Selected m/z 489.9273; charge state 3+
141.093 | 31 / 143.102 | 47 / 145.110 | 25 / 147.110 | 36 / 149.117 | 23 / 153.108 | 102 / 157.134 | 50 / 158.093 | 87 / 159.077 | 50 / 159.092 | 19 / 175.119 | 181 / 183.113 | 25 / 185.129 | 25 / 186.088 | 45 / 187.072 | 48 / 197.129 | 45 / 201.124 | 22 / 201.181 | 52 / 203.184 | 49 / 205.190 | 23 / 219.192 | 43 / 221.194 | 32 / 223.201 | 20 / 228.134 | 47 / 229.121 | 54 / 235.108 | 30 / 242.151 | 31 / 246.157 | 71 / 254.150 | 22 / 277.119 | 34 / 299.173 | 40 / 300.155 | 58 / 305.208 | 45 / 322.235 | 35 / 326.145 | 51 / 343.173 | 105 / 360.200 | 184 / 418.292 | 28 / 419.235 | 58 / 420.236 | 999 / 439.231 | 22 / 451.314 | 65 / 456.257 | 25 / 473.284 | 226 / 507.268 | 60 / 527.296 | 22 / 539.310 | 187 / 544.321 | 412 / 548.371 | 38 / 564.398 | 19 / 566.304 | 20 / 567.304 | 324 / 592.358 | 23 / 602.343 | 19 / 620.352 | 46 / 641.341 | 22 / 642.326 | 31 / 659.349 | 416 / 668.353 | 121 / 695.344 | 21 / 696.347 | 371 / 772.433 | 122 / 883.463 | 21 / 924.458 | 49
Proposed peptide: [iTRAQ8plex]-DFELN[Deamidated]ALNAR
Estimated confidence: high
Formula: C57[13C]7H102N17[15N]O21
Calculated monoisotopic mass: 1466.7672 Da
Share of listed intensity explained: 77%
Backbone bonds with an ion: 9 of 9
Measured neutral mass: 1466.760 Da
Annotation:
141.093 | 31 <none> / 143.102 | 47 <none> / 145.110 | 25 <none> / 147.110 | 36 <none> / 149.117 | 23 <none> / 153.108 | 102 <none> / 157.134 | 50 <int. AL-CO> / 158.093 | 87 <y1-NH3> / 159.077 | 50 <int. N[Deamidated]A-CO> / 159.092 | 19 <none> / 175.119 | 181 <y1> / 183.113 | 25 <none> / 185.129 | 25 <int. AL> / 186.088 | 45 <int. NA> / 187.072 | 48 <int. N[Deamidated]A> / 197.129 | 45 <none> / 201.124 | 22 <none> / 201.181 | 52 <none> / 203.184 | 49 <none> / 205.190 | 23 <none> / 219.192 | 43 <none> / 221.194 | 32 <none> / 223.201 | 20 <none> / 228.134 | 47 <int. LN> / 229.121 | 54 <none> / 235.108 | 30 <none> / 242.151 | 31 <none> / 246.157 | 71 <y2> / 254.150 | 22 <none> / 277.119 | 34 <int. FE> / 299.173 | 40 <int. ALN> / 300.155 | 58 <int. LN[Deamidated]A> / 305.208 | 45 <none> / 322.235 | 35 <none> / 326.145 | 51 <none> / 343.173 | 105 <y3-NH3> / 360.200 | 184 <y3> / 418.292 | 28 <none> / 419.235 | 58 <none> / 420.236 | 999 <b1> / 439.231 | 22 <none> / 451.314 | 65 <none> / 456.257 | 25 <y4-NH3> / 473.284 | 226 <y4> / 507.268 | 60 <none> / 527.296 | 22 <y5-NH3> / 539.310 | 187 <a2> / 544.321 | 412 <y5> / 548.371 | 38 <none> / 564.398 | 19 <none> / 566.304 | 20 <none> / 567.304 | 324 <b2> / 592.358 | 23 <none> / 602.343 | 19 <none> / 620.352 | 46 <none> / 641.341 | 22 <none> / 642.326 | 31 <y6-NH3> / 659.349 | 416 <y6> / 668.353 | 121 <a3> / 695.344 | 21 <none> / 696.347 | 371 <b3> / 772.433 | 122 <y7> / 883.463 | 21 <y8-H2O> / 924.458 | 49 <b5>

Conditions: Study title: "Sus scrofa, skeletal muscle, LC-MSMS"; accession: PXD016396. organism=Sus scrofa domesticus. The sample: run type: fraction series; strain: Duroc x Landrace x Large White crossbred; material: longissimus dorsi skeletal muscle; multiplexed diets: control (1.31% lysine), lysine deficiency (0.83% lysine), lysine rescue, pooled reference; fraction: 10. Digestion of the proteins employed trypsin. Note that the data were acquired on Orbitrap Fusion with HCD fragmentation.